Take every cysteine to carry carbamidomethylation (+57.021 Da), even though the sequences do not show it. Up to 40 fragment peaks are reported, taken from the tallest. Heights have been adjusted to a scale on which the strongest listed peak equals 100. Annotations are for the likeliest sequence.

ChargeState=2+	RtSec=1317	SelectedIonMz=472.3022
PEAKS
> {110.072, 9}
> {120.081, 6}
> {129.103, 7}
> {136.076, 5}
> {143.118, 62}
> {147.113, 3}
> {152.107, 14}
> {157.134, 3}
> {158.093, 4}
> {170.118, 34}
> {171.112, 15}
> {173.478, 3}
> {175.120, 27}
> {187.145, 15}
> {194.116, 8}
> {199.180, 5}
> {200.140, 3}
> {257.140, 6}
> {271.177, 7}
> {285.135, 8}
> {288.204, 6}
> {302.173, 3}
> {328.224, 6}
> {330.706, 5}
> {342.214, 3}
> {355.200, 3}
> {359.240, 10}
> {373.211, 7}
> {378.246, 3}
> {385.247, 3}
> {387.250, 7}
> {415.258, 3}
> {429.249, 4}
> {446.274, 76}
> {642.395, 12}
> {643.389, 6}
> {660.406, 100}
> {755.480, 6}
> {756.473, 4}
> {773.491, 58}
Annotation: 175.120 y1 | 288.204 y2 | 359.240 y3 | 446.274 y4 | 660.406 y5 | 330.706 y5^2 | 773.491 y6 | 387.250 y6^2 | 171.112 b2 | 385.247 b7^2 | 158.093 y1-NH3 | 271.177 y2-NH3 | 342.214 y3-NH3 | 429.249 y4-NH3 | 642.395 y5-H2O | 755.480 y6-H2O | 378.246 y6-H2O^2 | 143.118 a2 | 302.173 internal K[hydroxyisobutyryl]S | 328.224 internal IK[hydroxyisobutyryl] | 355.200 internal K[hydroxyisobutyryl]SA-H2O | 373.211 internal K[hydroxyisobutyryl]SA | 415.258 internal IK[hydroxyisobutyryl]S
Leading candidate: GLIK[hydroxyisobutyryl]SAIR
Estimated confidence: fairly high
PTMs: hydroxyisobutyrylation on K4
Matched intensity: 76%
Cleavages seen: 6 of 7
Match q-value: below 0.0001
Taxon: Mus musculus
Precursor neutral mass: 942.590 Da

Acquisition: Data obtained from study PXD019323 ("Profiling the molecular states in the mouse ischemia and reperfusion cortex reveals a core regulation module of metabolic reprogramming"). Source species: Mus musculus. Cleaved with trypsin. MS instrument: Q Exactive Plus | fragmentation: HCD.